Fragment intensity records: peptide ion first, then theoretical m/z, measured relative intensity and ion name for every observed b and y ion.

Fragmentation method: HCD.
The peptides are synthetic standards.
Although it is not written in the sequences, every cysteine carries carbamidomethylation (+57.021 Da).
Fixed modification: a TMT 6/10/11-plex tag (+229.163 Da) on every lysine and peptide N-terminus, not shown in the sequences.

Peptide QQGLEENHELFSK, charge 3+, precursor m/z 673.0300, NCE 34
120.081   2 [imm. F]
358.229   14 [b1]
376.276   48 [y1]
463.308   70 [y2]
486.287   10 [b2]
495.285   19 [y6++]
543.309   15 [b3]
552.306   5 [y7++]
583.294   61 [b8++]
610.376   97 [y3]
616.827   2 [y8++]
647.815   100 [b9++]
656.393   25 [b4]
681.349   3 [y9++]
704.357   31 [b10++]
723.460   99 [y4]
777.891   5 [b11++]
785.435   26 [b5]
852.503   44 [y5]
914.478   22 [b6]
989.562   3 [y6]
1028.521   48 [b7]

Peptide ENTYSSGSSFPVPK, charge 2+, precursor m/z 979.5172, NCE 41
359.213   14 [b1]
376.276   17 [y1]
473.256   13 [b2]
473.328   100 [y2]
572.397   2 [y3]
574.303   15 [b3]
669.450   10 [y4]
737.367   11 [b4]
816.518   2 [y5]
824.399   8 [b5]
911.431   4 [b6]
968.452   4 [b7]
1055.484   6 [b8]
1142.516   8 [b9]
1289.585   5 [b10]

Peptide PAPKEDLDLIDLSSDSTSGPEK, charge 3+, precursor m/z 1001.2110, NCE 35
301.689   2 [y3++]
376.276   30 [y1]
398.260   14 [b2]
426.789   2 [b4++]
491.310   5 [b5++]
505.318   3 [y2]
548.824   46 [b6++]
602.371   22 [y3]
605.366   5 [b7++]
659.393   31 [y4]
662.879   100 [b8++]
719.421   40 [b9++]
746.425   26 [y5]
775.963   21 [b10++]
833.477   89 [b11++]
847.472   12 [y6]
890.019   15 [b12++]
933.535   13 [b13++]
934.504   28 [y7]
977.051   2 [b14++]
1034.564   16 [b15++]
1049.531   11 [y8]
1078.080   3 [b16++]
1096.640   5 [b6]
1128.604   1 [b17++]
1136.563   17 [y9]
1200.631   2 [b19++]
1209.724   2 [b7]
1223.595   23 [y10]
1302.686   5 [y20++]
1324.751   8 [b8]
1336.679   13 [y11]
1437.835   3 [b9]
1451.706   11 [y12]
1550.919   2 [b10]
1564.790   3 [y13]
1665.946   4 [b11]
1677.874   3 [y14]

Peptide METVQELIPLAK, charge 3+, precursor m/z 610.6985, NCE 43
329.228   5 [y4++]
361.211   5 [b1]
376.276   40 [y1]
447.313   73 [y2]
490.253   17 [b2]
560.397   29 [y3]
591.301   54 [b3]
657.450   100 [y4]
690.369   53 [b4]
770.534   3 [y5]
818.428   46 [b5]
947.471   71 [b6]
1060.555   10 [b7]

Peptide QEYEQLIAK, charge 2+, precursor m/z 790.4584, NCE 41
358.229   61 [b1]
376.276   64 [y1]
447.313   71 [y2]
487.271   77 [b2]
560.397   44 [y3]
650.335   37 [b3]
673.481   26 [y4]
779.377   62 [b4]
801.540   15 [y5]
907.436   100 [b5]
930.582   13 [y6]
1020.520   60 [b6]
1093.646   12 [y7]
1133.604   27 [b7]
1204.641   14 [b8]
1222.688   12 [y8]

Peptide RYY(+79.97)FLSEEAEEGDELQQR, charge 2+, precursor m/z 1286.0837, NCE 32
175.119   33 [y1]
303.178   12 [y2]
386.271   37 [b1]
431.236   10 [y3]
544.320   30 [y4]
673.363   100 [y5]
845.411   38 [y7]
939.433   7 [b4]
949.906   6 [b13++]
974.454   21 [y8]
1052.517   6 [b5]
1174.533   18 [y10]
1268.591   33 [b7]
1303.576   10 [y11]
1397.634   15 [b8]
1597.714   7 [b10]
1898.805   13 [b13]

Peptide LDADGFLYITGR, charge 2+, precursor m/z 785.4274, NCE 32
175.119   20 [y1]
232.140   7 [y2]
333.188   10 [y3]
343.254   30 [b1]
446.272   7 [y4]
458.281   69 [b2]
529.318   9 [b3]
609.336   8 [y5]
644.345   82 [b4]
701.367   11 [b5]
722.420   7 [y6]
848.435   31 [b6]
869.488   4 [y7]
926.509   100 [y8]
961.519   43 [b7]
1041.536   11 [y9]
1112.573   51 [y10]
1124.583   32 [b8]
1227.600   32 [y11]
1237.667   12 [b9]
1338.714   3 [b10]
1395.736   7 [b11]